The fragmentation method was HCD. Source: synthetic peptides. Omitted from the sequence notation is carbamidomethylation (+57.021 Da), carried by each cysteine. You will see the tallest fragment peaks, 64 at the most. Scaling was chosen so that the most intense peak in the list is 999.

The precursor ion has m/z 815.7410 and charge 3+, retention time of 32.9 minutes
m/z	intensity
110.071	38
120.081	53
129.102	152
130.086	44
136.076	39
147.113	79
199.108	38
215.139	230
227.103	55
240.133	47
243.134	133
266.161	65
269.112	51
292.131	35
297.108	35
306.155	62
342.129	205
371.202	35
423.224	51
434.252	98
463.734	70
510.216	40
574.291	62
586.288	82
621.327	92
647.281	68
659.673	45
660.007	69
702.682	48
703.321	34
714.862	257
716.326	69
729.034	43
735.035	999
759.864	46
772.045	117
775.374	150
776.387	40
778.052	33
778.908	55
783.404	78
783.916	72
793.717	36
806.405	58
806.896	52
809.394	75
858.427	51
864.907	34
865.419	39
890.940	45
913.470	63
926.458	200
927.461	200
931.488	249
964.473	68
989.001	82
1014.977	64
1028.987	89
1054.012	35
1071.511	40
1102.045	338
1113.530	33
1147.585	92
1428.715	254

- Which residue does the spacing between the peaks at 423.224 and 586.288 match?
  The residue mass of tyrosine (Y) is 163.063, which matches the gap of 163.064.

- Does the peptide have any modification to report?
  The answer is no.

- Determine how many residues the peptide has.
  The peptide has 21 residues.

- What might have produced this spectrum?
  LEPEDPAHKPPSPHDLVYFEK (prob. 99%)

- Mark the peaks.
  * 110.07 = Imm-H
* 120.08 = Imm-F
* 129.10 = y1-H2O
* 130.09 = y1-NH3
* 136.08 = Imm-Y
* 147.11 = y1
* 215.14 = a2
* 243.13 = b2
* 306.16 = internal-PAH
* 342.13 = internal-PED
* 423.22 = y3
* 434.25 = internal-PAHK
* 510.22 = internal-PEDPA
* 574.29 = y9^2
* 586.29 = y4
* 647.28 = internal-PEDPAH
* 702.68 = y18^3
* 714.86 = y12^2
* 735.04 = y19^3
* 778.05 = y20^3
* 778.91 = y13^2
* 913.47 = y7
* 931.49 = y16^2
* 989.00 = y17^2
* 1102.05 = y19^2
* 1147.59 = y9
* 1428.72 = y12